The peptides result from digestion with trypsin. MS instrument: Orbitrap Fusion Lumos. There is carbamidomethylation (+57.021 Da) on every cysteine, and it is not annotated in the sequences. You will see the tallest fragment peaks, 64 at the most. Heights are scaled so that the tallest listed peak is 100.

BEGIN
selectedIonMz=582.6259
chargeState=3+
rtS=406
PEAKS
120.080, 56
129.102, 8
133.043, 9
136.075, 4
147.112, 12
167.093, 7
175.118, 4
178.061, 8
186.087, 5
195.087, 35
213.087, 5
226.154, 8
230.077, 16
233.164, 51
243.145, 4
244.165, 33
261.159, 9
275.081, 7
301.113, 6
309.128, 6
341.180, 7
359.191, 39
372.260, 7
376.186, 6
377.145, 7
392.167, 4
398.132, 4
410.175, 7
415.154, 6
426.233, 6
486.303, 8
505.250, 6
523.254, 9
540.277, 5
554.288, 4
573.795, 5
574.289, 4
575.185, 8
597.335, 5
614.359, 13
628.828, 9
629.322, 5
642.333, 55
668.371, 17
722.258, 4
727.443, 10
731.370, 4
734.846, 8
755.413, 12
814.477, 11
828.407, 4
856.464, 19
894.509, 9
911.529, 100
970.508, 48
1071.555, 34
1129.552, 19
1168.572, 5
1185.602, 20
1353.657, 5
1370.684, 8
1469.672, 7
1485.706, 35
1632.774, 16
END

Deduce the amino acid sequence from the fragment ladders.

A neutral mass of 1744.856 Da follows from the precursor at m/z 582.6259 with charge 3+.

y ladder (C-terminus first), start = water + proton (19.018):
y1 147.112: +128.094 = K
y2 244.165: +97.053 = P
y3 372.260: +128.095 = K
y4 486.303: +114.043 = N
y5 614.359: +128.056 = Q
y6 727.443: +113.084 = L/I
y7 814.477: +87.034 = S
y8 911.529: +97.052 = P
y9 1071.555: +160.026 = C(+57.02)
y10 1185.602: +114.047 = N
y12 1370.684: +185.082 = a gap (could be A + N, or G + Q, in either order)
y13 1485.706: +115.022 = D
y14 1632.774: +147.068 = F
Difference between MH+ and the last y ion: 113.09 = L/I

The b-ion series, read from the N-terminus, with a start of 1.007 (one proton):
b2 261.159: +260.152 = a gap (could be F + L/I, in either order)
b3 376.186: +115.027 = D

Putting the steps together: LFD<gap 185.082>NCPSLQNKPK. This is not a full sequence. Mass does not tell L from I, so L stands for either.

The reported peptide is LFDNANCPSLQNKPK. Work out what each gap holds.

The gap of 185.082 is NA, calculated 185.080.
Total: 1744.857 Da calculated, 1744.856 Da from the precursor.

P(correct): 99%
Peak assignments:
120.08 → imm(F)
129.10 → y1-H2O+
133.04 → imm(C(cam))
147.11 → y1+
186.09 → int. NA
226.15 → y2-H2O+
230.08 → int. DN
233.16 → a2+
243.15 → int. NK
244.17 → y2+
261.16 → b2+
275.08 → int. NC
301.11 → int. DNA
372.26 → y3+
376.19 → b3+
377.15 → int. FDN
415.15 → int. DNAN
426.23 → int. PSLQ
486.30 → y4+
540.28 → int. PSLQN
597.34 → y5-NH3+
614.36 → y5+
628.83 → y11++
668.37 → int. PSLQNK
727.44 → y6+
734.85 → y13-NH3++
814.48 → y7+
894.51 → y8-NH3+
911.53 → y8+
1071.56 → y9+
1168.57 → y10-NH3+
1185.60 → y10+
1353.66 → y12-NH3+
1370.68 → y12+
1485.71 → y13+
1632.77 → y14+